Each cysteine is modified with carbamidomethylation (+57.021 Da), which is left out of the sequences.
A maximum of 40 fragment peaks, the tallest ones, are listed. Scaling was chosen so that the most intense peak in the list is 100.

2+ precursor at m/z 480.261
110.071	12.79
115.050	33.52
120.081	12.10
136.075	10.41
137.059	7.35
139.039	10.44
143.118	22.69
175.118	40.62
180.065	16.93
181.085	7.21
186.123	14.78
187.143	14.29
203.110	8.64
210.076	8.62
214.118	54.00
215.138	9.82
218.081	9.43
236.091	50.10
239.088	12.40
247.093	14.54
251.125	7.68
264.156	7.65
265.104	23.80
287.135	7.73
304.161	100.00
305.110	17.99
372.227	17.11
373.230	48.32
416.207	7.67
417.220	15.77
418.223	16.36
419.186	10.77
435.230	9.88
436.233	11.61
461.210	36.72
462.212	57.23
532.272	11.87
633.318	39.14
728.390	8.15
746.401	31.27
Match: [+43.0058]-AVLTLDER
Match confidence: probable
Modifications: carbamylation on the N-terminus
Calculated mass: 958.5084 Da
Bond coverage: 7 of 7
From protein: Alpha-1-antiproteinase (Serpina1, P17475)
Position in protein: 354-361
Precursor neutral mass: 958.507 Da
Order not shown by the fragments: none
Fragment annotation: y1 (175.12), y2 (304.16), y3 (419.19), y4 (532.27), y5 (633.32), y6 (746.40), b1 (115.05), b2 (214.12), y2-17 (287.14), y6-18 (728.39), a2 (186.12), int. LT-28 (187.14), int. LT (215.14)

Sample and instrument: Sample organism: Rattus norvegicus. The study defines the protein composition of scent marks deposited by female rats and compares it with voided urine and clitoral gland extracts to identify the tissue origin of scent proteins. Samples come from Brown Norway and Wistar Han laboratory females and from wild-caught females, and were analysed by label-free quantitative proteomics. Experimental condition: method: nanoLC-MS/MS, data-dependent acquisition, label-free. Digest: trypsin.